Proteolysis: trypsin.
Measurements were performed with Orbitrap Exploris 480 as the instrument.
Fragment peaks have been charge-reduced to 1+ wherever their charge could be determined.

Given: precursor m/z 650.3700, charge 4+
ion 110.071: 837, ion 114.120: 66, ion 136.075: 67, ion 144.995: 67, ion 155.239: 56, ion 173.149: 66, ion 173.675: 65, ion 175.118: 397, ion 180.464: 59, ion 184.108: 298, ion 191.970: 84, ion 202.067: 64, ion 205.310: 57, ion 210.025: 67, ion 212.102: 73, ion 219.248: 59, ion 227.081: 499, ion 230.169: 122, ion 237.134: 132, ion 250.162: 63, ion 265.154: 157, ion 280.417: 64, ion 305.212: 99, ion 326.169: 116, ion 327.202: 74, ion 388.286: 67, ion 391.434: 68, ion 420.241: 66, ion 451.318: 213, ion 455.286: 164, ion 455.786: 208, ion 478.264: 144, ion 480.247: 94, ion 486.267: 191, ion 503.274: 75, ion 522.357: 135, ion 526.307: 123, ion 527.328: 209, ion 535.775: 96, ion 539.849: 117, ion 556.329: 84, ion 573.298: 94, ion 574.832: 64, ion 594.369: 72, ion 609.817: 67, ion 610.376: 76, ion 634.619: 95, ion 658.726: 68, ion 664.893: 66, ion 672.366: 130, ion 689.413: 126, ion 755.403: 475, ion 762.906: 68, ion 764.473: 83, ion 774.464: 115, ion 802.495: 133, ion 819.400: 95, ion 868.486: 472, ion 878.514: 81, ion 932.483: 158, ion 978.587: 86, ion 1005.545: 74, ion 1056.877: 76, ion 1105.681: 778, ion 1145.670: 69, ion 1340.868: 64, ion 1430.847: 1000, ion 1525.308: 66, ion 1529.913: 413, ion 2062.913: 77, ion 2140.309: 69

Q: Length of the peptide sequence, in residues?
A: Residue count: 18.

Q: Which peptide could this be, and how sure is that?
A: [TMTpro]-DGK[TMTpro]PVPIDVHLM[Oxidation]VSPVDR, very strong, 99%

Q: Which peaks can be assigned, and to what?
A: 175.118 [y1]; 486.267 [y4]; 573.298 [y5]; 672.366 [y6]; 819.400 [y7]; 932.483 [y8]; 420.241 [b1]; 455.286 [b3^2]; 1105.681 [b5]; 1430.847 [b8]; 1529.913 [b9]; 556.329 [b10^3]; 755.403 [y7-CH4SO]; 868.486 [y8-CH4SO]; 1005.545 [y9-CH4SO]; 326.169 [int(PID)]; 110.071 [immonium H]; 305.212 [whole tag]

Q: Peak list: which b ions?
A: b1, b3, b5, b8, b9 and b10.